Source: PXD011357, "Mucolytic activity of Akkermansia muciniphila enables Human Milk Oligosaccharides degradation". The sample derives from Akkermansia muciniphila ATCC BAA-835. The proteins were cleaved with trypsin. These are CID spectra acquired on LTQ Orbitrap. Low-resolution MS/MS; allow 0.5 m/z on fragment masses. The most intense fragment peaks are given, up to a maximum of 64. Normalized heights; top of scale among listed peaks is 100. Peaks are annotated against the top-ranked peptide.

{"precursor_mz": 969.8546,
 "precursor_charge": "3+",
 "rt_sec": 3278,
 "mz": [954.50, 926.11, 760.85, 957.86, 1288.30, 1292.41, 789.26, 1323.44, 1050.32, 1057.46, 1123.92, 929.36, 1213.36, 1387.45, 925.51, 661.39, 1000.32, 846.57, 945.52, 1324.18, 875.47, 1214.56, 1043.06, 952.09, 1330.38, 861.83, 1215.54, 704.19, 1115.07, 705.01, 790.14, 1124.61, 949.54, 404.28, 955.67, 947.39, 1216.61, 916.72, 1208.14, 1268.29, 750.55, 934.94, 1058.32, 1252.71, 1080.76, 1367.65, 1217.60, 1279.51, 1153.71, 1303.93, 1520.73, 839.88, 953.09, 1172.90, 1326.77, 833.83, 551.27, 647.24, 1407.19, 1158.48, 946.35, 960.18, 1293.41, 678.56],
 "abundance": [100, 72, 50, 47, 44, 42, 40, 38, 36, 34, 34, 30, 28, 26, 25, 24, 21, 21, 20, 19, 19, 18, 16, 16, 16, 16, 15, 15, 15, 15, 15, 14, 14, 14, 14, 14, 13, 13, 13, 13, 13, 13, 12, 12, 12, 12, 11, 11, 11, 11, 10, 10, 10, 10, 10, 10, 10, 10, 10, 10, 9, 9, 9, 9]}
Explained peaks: 404.28 = y4; 661.39 = y6 +WA; 1000.32 = y9 +PEI; 1057.46 = y10 +G; 1158.48 = y11 +T; 1330.38 = y13 +DG; 1387.45 = y14 +G; 750.55 = y15++ +I; 929.36 = y18++ +PFI; 1268.29 = y24++; 1050.32 = b9; 704.19 = b12++ +PFI; 1520.73 = b13 +I; 760.85 = b13++; 789.26 = b14++ +G; 875.47 = b16++ +DG; 926.11 = b17++ +T; 954.50 = b18++ +G; 1123.92 = b21++ +PEI; 1252.71 = b23++ +WA; 1288.30 = b24++ +A; 1323.44 = b25++ +A; 945.52 = b18-H2O++; 1115.07 = b21-H2O++; 1208.14 = b22-H2O++; 1058.32 = y10 iso1
Peptide matches:
  LC[+57.0215]VPDRPVIPFIIGDGTGPEIWAAASR | fairly confident, 90%
Monoisotopic mass: 2906.5113 Da | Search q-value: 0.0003 | Protein's organism: Akkermansia muciniphila | Observed mass: 2906.542 Da